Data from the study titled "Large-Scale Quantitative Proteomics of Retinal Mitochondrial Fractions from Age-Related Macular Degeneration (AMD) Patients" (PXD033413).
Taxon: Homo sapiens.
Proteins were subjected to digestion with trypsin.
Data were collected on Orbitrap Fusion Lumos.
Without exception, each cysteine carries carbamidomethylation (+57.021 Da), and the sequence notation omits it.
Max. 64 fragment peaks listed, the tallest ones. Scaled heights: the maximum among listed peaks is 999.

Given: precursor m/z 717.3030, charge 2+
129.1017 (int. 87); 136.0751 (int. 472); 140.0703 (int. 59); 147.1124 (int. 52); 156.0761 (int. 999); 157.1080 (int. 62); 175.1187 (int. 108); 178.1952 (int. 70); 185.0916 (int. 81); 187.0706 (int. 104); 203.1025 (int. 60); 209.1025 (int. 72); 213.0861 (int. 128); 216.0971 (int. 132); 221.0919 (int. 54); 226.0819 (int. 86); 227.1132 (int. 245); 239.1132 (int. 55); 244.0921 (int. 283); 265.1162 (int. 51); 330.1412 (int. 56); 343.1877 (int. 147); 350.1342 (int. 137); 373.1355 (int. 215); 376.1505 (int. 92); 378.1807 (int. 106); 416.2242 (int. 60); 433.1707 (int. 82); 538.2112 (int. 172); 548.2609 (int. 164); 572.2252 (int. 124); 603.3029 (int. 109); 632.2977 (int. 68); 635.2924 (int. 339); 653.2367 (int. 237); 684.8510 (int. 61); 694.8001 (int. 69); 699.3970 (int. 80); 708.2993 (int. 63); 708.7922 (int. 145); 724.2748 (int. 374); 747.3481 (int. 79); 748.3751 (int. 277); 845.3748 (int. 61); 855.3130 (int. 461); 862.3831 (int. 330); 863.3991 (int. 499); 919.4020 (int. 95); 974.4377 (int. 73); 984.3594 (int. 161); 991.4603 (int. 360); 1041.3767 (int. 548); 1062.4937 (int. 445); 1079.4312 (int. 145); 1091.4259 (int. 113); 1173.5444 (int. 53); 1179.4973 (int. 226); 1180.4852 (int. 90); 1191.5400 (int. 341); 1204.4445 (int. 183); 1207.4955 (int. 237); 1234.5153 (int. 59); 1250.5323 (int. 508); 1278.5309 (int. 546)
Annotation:
m/z 156.08: y1 +H
m/z 227.11: y2 +A
m/z 572.23: y5 +GCQ
m/z 1091.43: y10
m/z 343.19: b2 +RW
m/z 603.30: b4 +PY
m/z 747.35: b6 +GS
m/z 862.38: b7 +D
m/z 919.40: b8 +G
m/z 1079.43: b9 +C
m/z 1207.50: b10 +Q
m/z 1278.53: b11 +A
m/z 209.10: y2-H2O
m/z 1179.50: a10
m/z 1250.53: a11
m/z 708.30: precursor-H2O^2+
m/z 708.79: precursor-NH3^2+
m/z 136.08: immonium Y
Peptide call: RWPYGSDGCQAH - firm
Modifications: only the fixed ones
Molecular formula: C61H84N20O19S
Calculated mass: 1432.5942 Da
Matched intensity: 39%
Bonds covered: 8 of 11
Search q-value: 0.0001
Protein match: RPE-retinal G protein-coupled receptor (RGR, P47804)
Position in protein: 80-91
Precursor neutral mass: 1432.591 Da
Termini: one end was not made by the enzyme
Order taken from the database: R1-W2, P3-Y4, G5-S6